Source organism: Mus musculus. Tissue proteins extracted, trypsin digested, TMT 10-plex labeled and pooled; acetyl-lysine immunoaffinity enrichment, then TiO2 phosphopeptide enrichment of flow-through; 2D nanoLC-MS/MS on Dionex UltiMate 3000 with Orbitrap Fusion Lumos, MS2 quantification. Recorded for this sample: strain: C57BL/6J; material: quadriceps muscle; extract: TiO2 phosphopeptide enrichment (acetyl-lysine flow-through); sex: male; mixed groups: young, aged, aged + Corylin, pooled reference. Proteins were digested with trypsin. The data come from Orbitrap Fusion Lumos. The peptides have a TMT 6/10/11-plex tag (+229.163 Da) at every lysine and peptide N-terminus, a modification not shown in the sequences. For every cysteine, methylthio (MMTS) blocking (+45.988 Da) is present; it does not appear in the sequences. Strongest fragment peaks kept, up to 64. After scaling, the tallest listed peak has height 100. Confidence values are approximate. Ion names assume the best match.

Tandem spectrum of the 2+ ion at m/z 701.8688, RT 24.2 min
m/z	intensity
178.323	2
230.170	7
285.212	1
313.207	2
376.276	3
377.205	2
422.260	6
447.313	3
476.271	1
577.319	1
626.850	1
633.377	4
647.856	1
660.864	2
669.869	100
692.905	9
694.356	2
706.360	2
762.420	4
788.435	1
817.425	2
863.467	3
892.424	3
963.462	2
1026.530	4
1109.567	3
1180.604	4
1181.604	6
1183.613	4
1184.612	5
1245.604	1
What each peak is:
y1 +K: 376.28
y2 +A: 447.31
y4 +GE: 633.38
y5 +E: 762.42
y6 +T: 863.47
y7 +Y: 1026.53
b1 +M[Oxidation]: 377.21
b2-CH4SO: 476.27
b3-CH4SO: 577.32
b4-CH4SO: 706.36
b6-CH4SO: 892.42
b7-CH4SO: 963.46
precursor-CH4SO^2+: 669.87
cleaved tag: 230.17
Putative IDs:
1) M[Oxidation]YTEGEAK [fairly high, 90%]
PTMs: oxidation on M1
Elemental formula: C55[13C]8H101N11[15N]2O20S
Monoisotopic mass: 1401.7216 Da
Bonds covered: 6 of 7
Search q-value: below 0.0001
Protein: Acylphosphatase-2 (Acyp2, P56375)
Protein positions: 32-39
Organism: Mus musculus